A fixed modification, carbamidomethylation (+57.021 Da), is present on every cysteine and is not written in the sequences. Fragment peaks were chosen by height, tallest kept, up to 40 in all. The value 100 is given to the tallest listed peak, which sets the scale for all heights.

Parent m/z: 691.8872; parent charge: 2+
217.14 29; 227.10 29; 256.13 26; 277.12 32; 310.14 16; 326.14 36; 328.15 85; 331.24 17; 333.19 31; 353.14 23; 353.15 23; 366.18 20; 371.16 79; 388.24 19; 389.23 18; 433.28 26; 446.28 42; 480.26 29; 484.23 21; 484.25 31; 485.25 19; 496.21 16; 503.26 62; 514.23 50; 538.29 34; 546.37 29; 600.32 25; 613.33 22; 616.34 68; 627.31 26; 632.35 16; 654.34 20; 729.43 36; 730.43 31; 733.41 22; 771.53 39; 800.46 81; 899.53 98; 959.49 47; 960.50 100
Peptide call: (fo)-LDNLVAILDVNR (0.80)
Peak labels:
mz,ion
388.24,y3
503.26,y4
616.34,y5
729.43,y6
800.46,y7
899.53,y8
371.16,b3
484.23,b4
654.34,b6
485.25,y4-H2O
353.14,b3-H2O

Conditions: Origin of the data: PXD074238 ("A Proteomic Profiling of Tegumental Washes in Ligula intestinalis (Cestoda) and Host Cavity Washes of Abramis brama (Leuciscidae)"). Recorded for this sample: extract: PBS wash with protease inhibitors. Digested with trypsin. These spectra were measured on timsTOF Pro.